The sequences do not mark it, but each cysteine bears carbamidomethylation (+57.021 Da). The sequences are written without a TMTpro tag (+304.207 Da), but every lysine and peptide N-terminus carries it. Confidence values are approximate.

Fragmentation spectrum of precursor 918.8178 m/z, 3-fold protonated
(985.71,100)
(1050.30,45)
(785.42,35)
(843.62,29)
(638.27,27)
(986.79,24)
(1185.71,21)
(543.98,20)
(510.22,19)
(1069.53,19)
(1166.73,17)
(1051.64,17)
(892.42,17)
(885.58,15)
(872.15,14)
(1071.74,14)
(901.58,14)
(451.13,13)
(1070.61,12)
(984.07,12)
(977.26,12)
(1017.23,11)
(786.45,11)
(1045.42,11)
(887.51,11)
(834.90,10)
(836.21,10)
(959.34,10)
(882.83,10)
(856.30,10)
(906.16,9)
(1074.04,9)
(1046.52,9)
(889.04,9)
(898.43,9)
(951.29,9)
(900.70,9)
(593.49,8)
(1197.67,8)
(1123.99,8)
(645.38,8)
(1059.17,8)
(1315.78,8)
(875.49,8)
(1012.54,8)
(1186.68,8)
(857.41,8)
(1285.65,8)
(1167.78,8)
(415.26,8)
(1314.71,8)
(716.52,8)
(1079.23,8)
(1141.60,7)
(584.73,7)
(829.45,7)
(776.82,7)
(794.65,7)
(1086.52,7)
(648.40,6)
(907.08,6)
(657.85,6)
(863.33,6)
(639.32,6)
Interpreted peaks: 415.26 = b5++ | 510.22 = y4 | 638.27 = y5 | 639.32 = y5 isotope | 645.38 = b3 | 657.85 = b10++ | 716.52 = b4 | 785.42 = y6 | 786.45 = y6 isotope | 829.45 = b5 | 843.62 = b13++ | 872.15 = b14++ | 898.43 = y7 | 900.70 = b6 | 985.71 = b16++ | 1012.54 = y8 | 1050.30 = b17-H2O++ | 1059.17 = b17++ | 1069.53 = y9 | 1070.61 = y9 isotope | 1086.52 = b8 | 1166.73 = b19++ | 1185.71 = b9 | 1186.68 = b9 isotope | 1197.67 = y10 | 1314.71 = b10
Possible sequences:
* QVIALADAVEENQGNLFQSFTR - high, 99%
Modified residues: only the fixed ones | Elemental formula: C115[13C]7H193N31[15N]2O39 | Theoretical neutral mass: 2753.4309 Da | Precursor mass error: +0.2 ppm | Share of listed intensity explained: 54% | Backbone bonds with an ion: 15 of 21 | Organism: Homo sapiens | Observed mass: 2753.432 Da | Order not shown by the fragments: Q1-I3, D7-A8, E11-N12, F20-R22

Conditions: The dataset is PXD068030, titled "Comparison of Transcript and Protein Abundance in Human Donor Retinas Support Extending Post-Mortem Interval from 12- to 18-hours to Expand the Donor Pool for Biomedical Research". The sample was sourced from Homo sapiens. The sample: material: retina (macular punch inferior to fovea); mixed in multiplex: post-mortem interval 12 h and 18 h, 7 donors; fraction: high pH fraction 27% acetonitrile. Proteolysis: trypsin. The instrument was Orbitrap Eclipse, and the fragmentation method was CID. The fragment scans are low resolution (about ±0.5 m/z).